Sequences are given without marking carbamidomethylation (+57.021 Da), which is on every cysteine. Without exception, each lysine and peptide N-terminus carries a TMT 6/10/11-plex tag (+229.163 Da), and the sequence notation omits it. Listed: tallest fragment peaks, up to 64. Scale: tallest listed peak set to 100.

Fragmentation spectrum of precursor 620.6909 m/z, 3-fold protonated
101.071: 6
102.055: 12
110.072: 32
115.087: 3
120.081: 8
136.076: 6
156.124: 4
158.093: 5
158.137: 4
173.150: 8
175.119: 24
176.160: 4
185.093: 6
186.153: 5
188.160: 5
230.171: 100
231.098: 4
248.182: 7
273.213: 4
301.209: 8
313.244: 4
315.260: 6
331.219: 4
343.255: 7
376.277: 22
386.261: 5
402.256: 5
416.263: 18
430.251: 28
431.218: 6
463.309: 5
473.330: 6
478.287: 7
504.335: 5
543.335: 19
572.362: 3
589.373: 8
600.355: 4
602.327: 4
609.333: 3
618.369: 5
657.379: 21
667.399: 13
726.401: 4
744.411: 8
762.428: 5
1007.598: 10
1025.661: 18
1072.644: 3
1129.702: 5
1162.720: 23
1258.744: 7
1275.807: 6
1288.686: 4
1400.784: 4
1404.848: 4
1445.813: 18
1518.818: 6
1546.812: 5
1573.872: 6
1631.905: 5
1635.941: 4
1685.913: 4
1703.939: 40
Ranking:
* LTQAKEEADQIR (prob. 0.90)
Modifications: only the fixed ones; Calculated mass: 1859.0518 Da; Cleavages seen: 6 of 11; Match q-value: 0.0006; Protein match: Coiled-coil domain-containing protein 186 (CCDC186, Q7Z3E2); Location: 420-431; Stretches of unproven order: T2-Q3, A4-E6, A8-D9, Q10-I11
Identified fragments:
- 101.071: imm(Q)
- 102.055: imm(E)
- 158.093: y1-17
- 175.119: y1
- 230.171: cleaved tag
- 315.260: a1
- 343.255: b1
- 416.263: y3
- 572.362: b3
- 602.327: y5
- 1129.702: b6
- 1258.744: b7

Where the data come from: This one is from Homo sapiens. Recorded for this sample: strain: iPSC line with NKX2-1 GFP and SFTPC tdTomato reporters; material: iPSC-derived alveolar epithelial type 2 cells; genotype: doxycycline-inducible KRAS G12D in AAVS1; extract: whole proteome; tmt mix: doxycycline vs vehicle. The protease here was trypsin. The instrument in this experiment was Q Exactive HF-X. Processing: isotope clusters collapsed and converted to charge 1; other peaks left as measured.